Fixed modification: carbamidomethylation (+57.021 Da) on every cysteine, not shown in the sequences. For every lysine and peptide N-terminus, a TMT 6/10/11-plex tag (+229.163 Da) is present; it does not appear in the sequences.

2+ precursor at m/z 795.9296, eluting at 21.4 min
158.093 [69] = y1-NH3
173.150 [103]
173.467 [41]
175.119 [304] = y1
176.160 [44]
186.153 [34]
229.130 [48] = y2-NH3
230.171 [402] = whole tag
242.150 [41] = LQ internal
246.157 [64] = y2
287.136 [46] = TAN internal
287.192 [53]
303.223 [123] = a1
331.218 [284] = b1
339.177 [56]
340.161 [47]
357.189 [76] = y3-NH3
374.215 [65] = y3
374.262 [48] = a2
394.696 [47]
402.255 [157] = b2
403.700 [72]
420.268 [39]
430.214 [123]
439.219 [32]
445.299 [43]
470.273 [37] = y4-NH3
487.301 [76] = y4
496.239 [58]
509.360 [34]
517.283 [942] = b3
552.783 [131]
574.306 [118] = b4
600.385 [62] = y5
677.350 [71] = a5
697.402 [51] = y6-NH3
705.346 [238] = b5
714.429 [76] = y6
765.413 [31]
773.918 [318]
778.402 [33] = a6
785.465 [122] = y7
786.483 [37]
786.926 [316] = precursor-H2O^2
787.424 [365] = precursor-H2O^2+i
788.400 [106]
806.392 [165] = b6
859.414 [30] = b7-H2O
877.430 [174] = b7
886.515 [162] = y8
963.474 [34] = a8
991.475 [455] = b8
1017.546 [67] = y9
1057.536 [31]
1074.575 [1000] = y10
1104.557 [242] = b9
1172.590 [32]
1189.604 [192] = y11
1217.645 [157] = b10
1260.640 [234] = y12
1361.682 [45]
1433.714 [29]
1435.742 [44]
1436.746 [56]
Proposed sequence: TADGMTANLLQAR
Estimated confidence: confident
PTMs: only the fixed ones
Theoretical neutral mass: 1589.8398 Da
Intensity explained: 81%
Taxon: Chlamydomonas reinhardtii
Order not shown by the fragments: none

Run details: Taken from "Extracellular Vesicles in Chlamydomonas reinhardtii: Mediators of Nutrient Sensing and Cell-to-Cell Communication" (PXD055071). Organism: Chlamydomonas reinhardtii. Sample details: material: extracellular vesicles from culture medium. Cleaved with trypsin. MS/MS on Orbitrap Fusion, fragmentation by HCD.